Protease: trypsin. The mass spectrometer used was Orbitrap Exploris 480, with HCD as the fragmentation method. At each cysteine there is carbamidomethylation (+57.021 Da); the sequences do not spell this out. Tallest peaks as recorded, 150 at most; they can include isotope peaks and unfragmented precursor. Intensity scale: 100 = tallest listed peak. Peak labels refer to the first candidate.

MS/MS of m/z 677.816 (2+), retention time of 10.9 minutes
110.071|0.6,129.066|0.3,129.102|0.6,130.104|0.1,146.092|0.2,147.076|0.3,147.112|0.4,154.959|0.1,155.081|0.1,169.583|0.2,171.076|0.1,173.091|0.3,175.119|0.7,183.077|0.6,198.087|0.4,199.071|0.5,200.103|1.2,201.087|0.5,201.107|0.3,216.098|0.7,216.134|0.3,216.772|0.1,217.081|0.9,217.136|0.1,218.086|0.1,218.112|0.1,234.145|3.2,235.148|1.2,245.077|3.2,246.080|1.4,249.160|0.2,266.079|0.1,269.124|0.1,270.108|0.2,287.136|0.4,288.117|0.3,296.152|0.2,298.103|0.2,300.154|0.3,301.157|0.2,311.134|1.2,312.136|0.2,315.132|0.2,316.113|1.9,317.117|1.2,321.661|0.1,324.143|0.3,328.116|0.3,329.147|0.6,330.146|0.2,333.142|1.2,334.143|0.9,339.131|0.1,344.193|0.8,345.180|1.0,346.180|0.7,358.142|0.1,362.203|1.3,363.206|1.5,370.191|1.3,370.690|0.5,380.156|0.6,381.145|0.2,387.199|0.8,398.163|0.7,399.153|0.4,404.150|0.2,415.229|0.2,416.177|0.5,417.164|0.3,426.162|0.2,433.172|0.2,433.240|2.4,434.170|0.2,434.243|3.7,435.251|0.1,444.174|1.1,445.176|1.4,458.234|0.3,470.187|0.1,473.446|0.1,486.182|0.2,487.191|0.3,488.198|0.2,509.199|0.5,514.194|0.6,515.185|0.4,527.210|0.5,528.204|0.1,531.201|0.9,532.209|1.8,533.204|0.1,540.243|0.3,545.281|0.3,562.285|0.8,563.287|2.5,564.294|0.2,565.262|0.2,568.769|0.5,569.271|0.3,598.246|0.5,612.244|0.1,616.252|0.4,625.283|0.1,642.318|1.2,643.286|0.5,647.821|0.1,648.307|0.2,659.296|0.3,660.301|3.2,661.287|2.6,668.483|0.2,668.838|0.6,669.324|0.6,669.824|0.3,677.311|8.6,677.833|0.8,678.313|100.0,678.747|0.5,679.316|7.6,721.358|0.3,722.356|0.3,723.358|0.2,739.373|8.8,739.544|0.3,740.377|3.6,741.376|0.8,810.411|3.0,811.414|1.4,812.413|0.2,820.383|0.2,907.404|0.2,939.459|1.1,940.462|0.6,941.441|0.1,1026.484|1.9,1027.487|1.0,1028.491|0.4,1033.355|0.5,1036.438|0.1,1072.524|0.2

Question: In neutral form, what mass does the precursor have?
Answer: 1353.617 Da, from (m/z − 1.00728) × 2.

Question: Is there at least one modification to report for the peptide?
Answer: Negative.

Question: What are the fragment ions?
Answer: 175.12 (y1+) | 387.20 (y3+) | 458.23 (y4+) | 642.32 (y6+) | 321.66 (y6++) | 739.37 (y7+) | 370.19 (y7++) | 810.41 (y8+) | 939.46 (y9+) | 1026.48 (y10+) | 201.09 (b2+) | 329.15 (b3+) | 416.18 (b4+) | 616.25 (b6+) | 721.36 (y7-H2O+) | 568.77 (y11-H2O++) | 183.08 (b2-H2O+) | 311.13 (b3-H2O+) | 398.16 (b4-H2O+) | 399.15 (b4-NH3+) | 527.21 (b5-H2O+) | 598.25 (b6-H2O+) | 173.09 (a2+) | 269.12 (int(AQS-H2O)) | 270.11 (int(SEA-H2O)) | 287.14 (int(AQS)) | 288.12 (int(SEA)) | 565.26 (int(PPSAPD)) | 312.14 (b3-H2O+ isotope) | 370.69 (y7++ isotope) | 569.27 (y11-H2O++ isotope) | 722.36 (y7-H2O+ isotope) | 723.36 (y7-H2O+ 2nd isotope) | 740.38 (y7+ isotope) | 741.38 (y7+ 2nd isotope) | 811.41 (y8+ isotope) | 812.41 (y8+ 2nd isotope) | 940.46 (y9+ isotope) | 1027.49 (y10+ isotope) | 1028.49 (y10+ 2nd isotope)

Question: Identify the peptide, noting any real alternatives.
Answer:
1. EAQSEAPPSAPDR (prob. 0.99)